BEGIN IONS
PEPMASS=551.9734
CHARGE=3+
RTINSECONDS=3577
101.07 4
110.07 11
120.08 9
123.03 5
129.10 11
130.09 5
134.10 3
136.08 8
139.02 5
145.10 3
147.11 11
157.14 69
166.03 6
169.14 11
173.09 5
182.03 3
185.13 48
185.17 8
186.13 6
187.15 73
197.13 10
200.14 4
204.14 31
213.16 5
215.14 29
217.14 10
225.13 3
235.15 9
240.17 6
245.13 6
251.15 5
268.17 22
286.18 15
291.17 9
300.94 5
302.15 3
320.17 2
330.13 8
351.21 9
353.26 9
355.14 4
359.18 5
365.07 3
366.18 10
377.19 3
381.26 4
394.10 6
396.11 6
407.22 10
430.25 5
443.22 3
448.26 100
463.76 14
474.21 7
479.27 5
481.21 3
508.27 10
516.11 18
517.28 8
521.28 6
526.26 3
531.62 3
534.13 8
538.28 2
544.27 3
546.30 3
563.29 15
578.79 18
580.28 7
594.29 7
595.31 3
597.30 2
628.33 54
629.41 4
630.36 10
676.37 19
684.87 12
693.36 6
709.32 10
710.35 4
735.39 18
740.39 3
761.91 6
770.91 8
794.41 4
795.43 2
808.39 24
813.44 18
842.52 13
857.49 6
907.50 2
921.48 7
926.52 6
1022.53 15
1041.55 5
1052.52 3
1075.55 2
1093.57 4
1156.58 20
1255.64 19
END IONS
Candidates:
#1 LATIVDDLHLDPFGK (0.99)
Chemical formula: C76H120N18O23; Calculated monoisotopic mass: 1652.8774 Da; Bonds covered: 14 of 14; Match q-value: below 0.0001; Precursor neutral mass: 1652.898 Da; Order taken from the database: none
Peak labels:
y1 +K: 147.11
y2 +G: 204.14
y3 +F: 351.21
y4 +P: 448.26
y5 +D: 563.29
y6 +L: 676.37
y7 +H: 813.44
y7^2: 407.22
y8 +L: 926.52
y8^2: 463.76
y9 +D: 1041.55
y9^2: 521.28
y10 +D: 1156.58
y10^2: 578.79
y11 +V: 1255.64
y11^2: 628.33
y12^2 +I: 684.87
y13^2 +T: 735.39
y14^2 +A: 770.91
b2 +LA: 185.13
b3 +T: 286.18
y1-18: 129.10
y1-17: 130.09
y2-18: 186.13
y4-18: 430.25
y7-18: 795.43
y14-18^2: 761.91
b3-18: 268.17
b4-18: 381.26
a2: 157.14
p-17^3: 546.30
internal-AT-28: 145.10
internal-AT: 173.09
internal-IV-28: 185.17
internal-TI-28: 187.15
internal-TI-18: 197.13
internal-IV: 213.16
internal-TI: 215.14
internal-PF: 245.13
internal-LH: 251.15
internal-PFG: 302.15
internal-VDD: 330.13
internal-DLH: 366.18
internal-IVDD: 443.22
internal-DLHL: 479.27
internal-DDLH: 481.21
imm. H: 110.07
imm. F: 120.08

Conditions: Proteins were subjected to digestion with trypsin. Mass spectrometer Q Exactive HF-X, fragmentation HCD.